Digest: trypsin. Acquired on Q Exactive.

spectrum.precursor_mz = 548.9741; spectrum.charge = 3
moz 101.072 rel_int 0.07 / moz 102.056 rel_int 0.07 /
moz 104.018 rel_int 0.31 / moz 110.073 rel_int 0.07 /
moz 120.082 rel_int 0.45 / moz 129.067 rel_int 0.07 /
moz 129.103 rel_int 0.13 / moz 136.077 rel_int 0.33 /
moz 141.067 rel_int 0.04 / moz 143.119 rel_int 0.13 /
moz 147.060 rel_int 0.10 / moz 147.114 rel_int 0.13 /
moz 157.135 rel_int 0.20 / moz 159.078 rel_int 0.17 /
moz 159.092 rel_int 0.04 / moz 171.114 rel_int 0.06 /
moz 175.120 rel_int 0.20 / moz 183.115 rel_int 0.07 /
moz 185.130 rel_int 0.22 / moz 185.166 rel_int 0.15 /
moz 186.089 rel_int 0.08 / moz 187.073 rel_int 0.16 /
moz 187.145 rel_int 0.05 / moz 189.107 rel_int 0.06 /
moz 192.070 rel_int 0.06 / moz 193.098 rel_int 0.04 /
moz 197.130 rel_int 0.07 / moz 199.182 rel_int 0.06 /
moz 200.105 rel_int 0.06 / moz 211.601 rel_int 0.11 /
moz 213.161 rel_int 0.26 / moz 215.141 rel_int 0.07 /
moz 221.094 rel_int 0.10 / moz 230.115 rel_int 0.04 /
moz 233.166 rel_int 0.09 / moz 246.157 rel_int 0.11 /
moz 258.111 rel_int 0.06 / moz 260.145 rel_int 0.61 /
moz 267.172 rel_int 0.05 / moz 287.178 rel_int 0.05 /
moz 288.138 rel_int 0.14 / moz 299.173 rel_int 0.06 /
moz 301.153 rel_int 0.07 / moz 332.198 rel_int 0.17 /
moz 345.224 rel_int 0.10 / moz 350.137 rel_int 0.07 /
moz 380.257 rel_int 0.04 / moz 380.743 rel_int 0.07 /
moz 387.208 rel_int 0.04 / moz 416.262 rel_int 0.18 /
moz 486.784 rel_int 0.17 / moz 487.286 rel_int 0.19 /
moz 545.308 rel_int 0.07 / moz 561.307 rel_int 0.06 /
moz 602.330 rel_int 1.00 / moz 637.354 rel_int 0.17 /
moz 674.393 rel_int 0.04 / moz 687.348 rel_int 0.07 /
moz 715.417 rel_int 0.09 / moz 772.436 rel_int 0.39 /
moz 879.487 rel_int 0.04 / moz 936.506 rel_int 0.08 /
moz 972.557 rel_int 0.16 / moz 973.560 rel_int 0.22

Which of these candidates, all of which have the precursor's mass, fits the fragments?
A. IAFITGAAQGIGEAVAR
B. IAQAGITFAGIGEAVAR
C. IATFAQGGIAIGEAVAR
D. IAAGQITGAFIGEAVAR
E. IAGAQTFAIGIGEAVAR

Chosen: A (IAFITGAAQGIGEAVAR).

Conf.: 0.99
Assigned peaks:
* 175.120 = y1 +R
* 246.157 = y2 +A
* 345.224 = y3 +V
* 416.262 = y4 +A
* 545.308 = y5 +E
* 602.330 = y6 +G
* 715.417 = y7 +I
* 772.436 = y8 +G
* 185.130 = b2 +IA
* 332.198 = b3 +F
* 674.393 = b7
* 157.135 = a2
* 200.105 = internal GAA
* 230.115 = internal TGA
* 258.111 = internal GEA
* 299.173 = internal QGI
* 301.153 = internal TGAA
* 101.072 = immonium Q
* 102.056 = immonium E
* 120.082 = immonium F